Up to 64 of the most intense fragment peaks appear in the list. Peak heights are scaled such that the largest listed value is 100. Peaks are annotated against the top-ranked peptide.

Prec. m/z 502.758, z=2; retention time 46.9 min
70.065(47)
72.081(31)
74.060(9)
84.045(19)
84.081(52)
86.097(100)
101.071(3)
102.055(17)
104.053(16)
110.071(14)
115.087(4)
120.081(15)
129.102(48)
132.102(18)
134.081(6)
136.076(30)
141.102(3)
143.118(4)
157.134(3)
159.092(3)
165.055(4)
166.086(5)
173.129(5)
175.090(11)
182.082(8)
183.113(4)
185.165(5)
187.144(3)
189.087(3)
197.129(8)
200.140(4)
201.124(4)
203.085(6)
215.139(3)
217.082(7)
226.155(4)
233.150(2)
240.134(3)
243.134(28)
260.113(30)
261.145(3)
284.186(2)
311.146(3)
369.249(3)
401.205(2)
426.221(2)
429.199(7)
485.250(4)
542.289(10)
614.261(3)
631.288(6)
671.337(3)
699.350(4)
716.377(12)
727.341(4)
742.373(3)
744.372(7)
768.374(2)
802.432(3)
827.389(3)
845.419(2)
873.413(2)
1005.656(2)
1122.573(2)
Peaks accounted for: y1 +L at 132.102, y2 +E at 261.145, y7 at 802.432, b2 +MA at 203.085, b6 at 631.288, b7 +L at 744.372, b8 +E at 873.413, y2-H2O at 243.134, b6-NH3 at 614.261, b7-NH3 at 727.341, a2 at 175.090, a7 at 716.377, a8 at 845.419, Imm-E-H2O at 84.045, Imm-K-NH3 at 84.081, Imm-L/I at 86.097, Imm-E at 102.055, Imm-M at 104.053
Plausible peptides:
  MAKEGNLEL [99%]
Mods: none | Molecular formula: C42H73N11O15S | Explained intensity: 45% | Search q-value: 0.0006 | Observed mass: 1003.501 Da | Residues the ladder does not order: M1-A2, K3-N6

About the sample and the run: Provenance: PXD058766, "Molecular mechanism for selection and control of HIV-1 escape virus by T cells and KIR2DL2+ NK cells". The study covers Homo sapiens and Human immunodeficiency virus 1. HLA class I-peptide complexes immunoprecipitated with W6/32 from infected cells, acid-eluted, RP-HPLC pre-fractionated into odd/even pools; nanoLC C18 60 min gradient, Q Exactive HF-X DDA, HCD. Experimental condition: strain: CD4.221-C*12:02; material: B lymphoblastoid cells; treatment: HIV-1 NL4-3 PolV472A infection; genotype: virus Pol V472A mutant; time: 3 days post infection; extract: HLA class I peptides (W6/32 immunoprecipitation); fraction: even fraction pool. The peptides were not produced by a protease digestion step.